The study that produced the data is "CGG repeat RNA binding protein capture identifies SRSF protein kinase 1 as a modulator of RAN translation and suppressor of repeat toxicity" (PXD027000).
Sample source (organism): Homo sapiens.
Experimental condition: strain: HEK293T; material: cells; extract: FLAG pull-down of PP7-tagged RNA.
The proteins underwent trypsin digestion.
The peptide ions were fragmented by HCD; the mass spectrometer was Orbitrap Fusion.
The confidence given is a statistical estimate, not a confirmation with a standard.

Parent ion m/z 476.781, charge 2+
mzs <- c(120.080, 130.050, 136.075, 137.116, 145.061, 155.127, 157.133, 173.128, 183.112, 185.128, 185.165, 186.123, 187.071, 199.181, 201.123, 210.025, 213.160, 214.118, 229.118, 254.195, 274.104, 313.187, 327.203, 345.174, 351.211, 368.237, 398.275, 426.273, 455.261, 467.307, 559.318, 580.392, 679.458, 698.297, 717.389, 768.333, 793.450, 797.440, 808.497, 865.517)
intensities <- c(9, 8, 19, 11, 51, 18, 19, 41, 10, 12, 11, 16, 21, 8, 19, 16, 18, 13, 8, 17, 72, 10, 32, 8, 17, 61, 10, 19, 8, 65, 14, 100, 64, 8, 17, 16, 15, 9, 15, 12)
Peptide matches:
* SGEVLVNVK[+8.0142] 0.99
Modified residues: a heavy SILAC label on K9 | Molecular formula: C35[13C]6H73N9[15N]2O14 | Backbone bonds with an ion: 8 of 8 | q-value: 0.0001 | Taxon: Homo sapiens | Precursor neutral mass: 951.547 Da | Residues the ladder does not order: none
Peak annotations: {"y1-H2O+": 137.116, "b2+": 145.061, "y1+": 155.127, "int VL-CO": 185.165, "int VN-CO": 186.123, "int GE": 187.071, "int EV-CO": 201.123, "int VL": 213.160, "int VN": 214.118, "int EV": 229.118, "y2+": 254.195, "b3+": 274.104, "int VNV": 313.187, "int LVN": 327.203, "y3-NH3+": 351.211, "y3+": 368.237, "int VLVN": 426.273, "y4+": 467.307, "y5+": 580.392, "y6+": 679.458, "y7+": 808.497, "y8+": 865.517}